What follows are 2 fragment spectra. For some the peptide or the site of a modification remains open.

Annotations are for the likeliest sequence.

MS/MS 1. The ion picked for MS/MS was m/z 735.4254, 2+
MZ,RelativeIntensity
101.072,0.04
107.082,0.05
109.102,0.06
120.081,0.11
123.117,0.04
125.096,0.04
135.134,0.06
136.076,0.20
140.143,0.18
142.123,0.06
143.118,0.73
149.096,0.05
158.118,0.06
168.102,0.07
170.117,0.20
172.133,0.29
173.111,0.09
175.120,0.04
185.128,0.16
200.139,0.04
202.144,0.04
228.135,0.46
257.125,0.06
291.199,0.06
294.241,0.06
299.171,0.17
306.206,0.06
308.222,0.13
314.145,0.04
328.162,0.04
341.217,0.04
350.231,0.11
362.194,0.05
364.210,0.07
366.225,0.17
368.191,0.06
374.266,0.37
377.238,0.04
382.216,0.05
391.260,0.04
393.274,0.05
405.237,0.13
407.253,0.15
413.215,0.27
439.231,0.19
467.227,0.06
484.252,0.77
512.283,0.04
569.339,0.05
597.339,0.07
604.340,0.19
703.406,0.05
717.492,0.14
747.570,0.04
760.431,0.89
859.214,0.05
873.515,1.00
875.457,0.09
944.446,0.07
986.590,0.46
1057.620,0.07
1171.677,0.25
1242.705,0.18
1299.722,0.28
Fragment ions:
* 413.215 = y3
* 484.252 = y4
* 597.339 = y5
* 760.431 = b6
* 873.515 = b7
* 986.590 = b8
* 1057.620 = b9
* 467.227 = y4-17
* 101.072 = imm(Q)
* 120.081 = imm(F)
Leading candidate: KKQFDLLLAEHK - 0.55

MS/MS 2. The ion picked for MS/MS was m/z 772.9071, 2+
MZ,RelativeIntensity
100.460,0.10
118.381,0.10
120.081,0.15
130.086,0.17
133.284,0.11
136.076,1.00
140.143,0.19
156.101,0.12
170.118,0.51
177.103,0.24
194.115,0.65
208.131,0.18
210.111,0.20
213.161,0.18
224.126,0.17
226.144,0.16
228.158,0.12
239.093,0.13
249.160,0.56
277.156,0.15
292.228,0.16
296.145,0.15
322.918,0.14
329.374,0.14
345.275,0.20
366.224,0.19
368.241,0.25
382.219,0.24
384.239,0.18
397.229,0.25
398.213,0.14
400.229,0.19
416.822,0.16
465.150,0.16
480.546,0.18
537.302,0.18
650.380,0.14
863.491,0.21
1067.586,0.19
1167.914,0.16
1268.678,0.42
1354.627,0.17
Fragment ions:
* 537.302 = y5
* 650.380 = y6
* 863.491 = y9
* 1067.586 = y11
* 1268.678 = y13
* 277.156 = b2
* 130.086 = y1-17
* 366.224 = y7-18^2
* 249.160 = a2
* 120.081 = imm(F)
* 136.076 = imm(Y)
Leading candidate: YLSNGFGGVLSFGVK - 0.90
Formula: C73H109N17O20; Precursor error: -2.5 ppm; Bond coverage: 5 of 14; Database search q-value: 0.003

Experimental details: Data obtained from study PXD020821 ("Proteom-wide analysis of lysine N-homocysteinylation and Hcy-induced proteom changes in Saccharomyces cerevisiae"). The study asks how excess homocysteine changes the yeast proteome and which lysine residues become N-homocysteinylated. Homocysteine-treated and control yeast were compared by 8-plex iTRAQ quantification, and modification sites were mapped in vivo and after in vitro treatment. Trypsin digestion after TCEP/MMTS or DTT/iodoacetamide; 8-plex iTRAQ labelling for quantification; high-pH reversed-phase fractionation into 18 fractions; nano-LC RP-18, 0-35% acetonitrile over 160 min; Q Exactive data-dependent MS/MS. Digested with trypsin. Spectrometer: Q Exactive.